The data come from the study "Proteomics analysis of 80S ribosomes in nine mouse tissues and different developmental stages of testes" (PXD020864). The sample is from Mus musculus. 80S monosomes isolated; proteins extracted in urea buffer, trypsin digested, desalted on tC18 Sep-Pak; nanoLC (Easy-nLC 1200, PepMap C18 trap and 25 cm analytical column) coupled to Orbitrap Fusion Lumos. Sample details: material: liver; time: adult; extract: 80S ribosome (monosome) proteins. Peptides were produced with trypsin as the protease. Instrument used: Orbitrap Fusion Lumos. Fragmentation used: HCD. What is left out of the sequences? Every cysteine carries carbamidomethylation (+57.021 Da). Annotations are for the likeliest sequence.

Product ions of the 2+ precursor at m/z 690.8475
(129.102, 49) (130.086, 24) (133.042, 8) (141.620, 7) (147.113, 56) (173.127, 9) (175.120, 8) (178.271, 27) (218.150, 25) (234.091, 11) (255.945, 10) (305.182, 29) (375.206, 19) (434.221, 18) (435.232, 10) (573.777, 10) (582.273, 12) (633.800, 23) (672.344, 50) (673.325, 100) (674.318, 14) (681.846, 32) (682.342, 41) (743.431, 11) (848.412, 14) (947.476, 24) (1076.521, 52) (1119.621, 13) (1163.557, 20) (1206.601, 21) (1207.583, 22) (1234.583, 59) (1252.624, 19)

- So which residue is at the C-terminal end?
  K, that is, lysine.

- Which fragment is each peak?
  147.11 y1 +K, 218.15 y2 +A, 305.18 y3 +S, 434.22 y4 +E, 743.43 y7 +PIV, 1119.62 y10 +GYR, 848.41 b7, 947.48 b8 +V, 1076.52 b9 +E, 1163.56 b10 +S, 582.27 b10(2+), 1234.58 b11 +A, 129.10 y1-H2O, 130.09 y1-NH3, 573.78 b10-NH3(2+), 133.04 a1, 234.09 a2, 1206.60 a11, 681.85 prec-H2O(2+), 682.34 prec-NH3(2+)

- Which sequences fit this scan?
  1) CTGYRPIVESAK (99%)

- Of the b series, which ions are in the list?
  b7, b8, b9, b10 and b11.

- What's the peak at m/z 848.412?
  The m/z 848.412 peak is b7, meaning the first 7 residues (CTGYRPI), charge 1+.